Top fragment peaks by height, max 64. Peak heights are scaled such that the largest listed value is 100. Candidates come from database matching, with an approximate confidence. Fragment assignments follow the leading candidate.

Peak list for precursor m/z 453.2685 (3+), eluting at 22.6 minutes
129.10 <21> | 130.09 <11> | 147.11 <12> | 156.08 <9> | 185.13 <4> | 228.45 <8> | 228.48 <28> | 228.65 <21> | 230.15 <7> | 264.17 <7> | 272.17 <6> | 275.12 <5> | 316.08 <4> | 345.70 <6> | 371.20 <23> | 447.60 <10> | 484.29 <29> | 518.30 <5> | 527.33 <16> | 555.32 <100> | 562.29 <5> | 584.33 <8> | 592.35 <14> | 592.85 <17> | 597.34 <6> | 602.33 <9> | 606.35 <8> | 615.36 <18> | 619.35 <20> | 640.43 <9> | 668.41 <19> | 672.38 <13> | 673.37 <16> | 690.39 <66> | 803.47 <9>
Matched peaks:
147.11 → y(1)
518.30 → y(4)
619.35 → y(5)
690.39 → y(6)
345.70 → y(6) 2+
803.47 → y(7)
371.20 → b(3)
484.29 → b(4)
555.32 → b(5)
668.41 → b(6)
606.35 → b(11) 2+
129.10 → y(1)-H2O
130.09 → y(1)-NH3
602.33 → y(5)-NH3
672.38 → y(6)-H2O
673.37 → y(6)-NH3
597.34 → b(11)-H2O 2+
527.33 → a(5)
185.13 → int IA
Suggested sequence: VRDIAIATRNTK [99%]
Mods: none
Molecular formula: C57H104N20O18
Intensity explained: 69%
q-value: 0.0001
Order not shown by the fragments: V1-D3, R9-T11

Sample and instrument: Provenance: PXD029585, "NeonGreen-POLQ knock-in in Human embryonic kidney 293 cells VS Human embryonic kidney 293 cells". Species of origin: Homo sapiens. Sample conditions: strain: HEK-293T; material: nuclear extract; extract: mNeonGreen-Trap immunoprecipitation. For digestion, trypsin was used. MS/MS on Orbitrap Exploris 480, fragmentation by HCD.